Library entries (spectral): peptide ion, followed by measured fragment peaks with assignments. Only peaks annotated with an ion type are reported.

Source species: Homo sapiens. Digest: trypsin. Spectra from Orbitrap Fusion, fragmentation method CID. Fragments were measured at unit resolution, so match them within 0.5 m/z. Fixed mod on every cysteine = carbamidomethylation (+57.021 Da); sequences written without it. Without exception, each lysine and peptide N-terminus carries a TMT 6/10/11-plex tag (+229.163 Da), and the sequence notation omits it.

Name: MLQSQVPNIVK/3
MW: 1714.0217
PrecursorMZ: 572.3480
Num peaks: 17
376.1 12 y1
400.4 100 y5 2+
409.3 9 b5 2+
458.9 41 b6 2+
475.3 34 y2
476.3 7 y2 isotope
566.5 8 prec-H2O 3+
588.5 3 y3
602.5 3 b3
621.0 69 b9 2+
670.6 24 b10 2+
799.5 20 y5
800.6 8 y5 isotope
817.3 7 b5
818.3 2 b5 isotope
916.5 42 b6
917.5 11 b6 isotope
Reliability: confident, 99%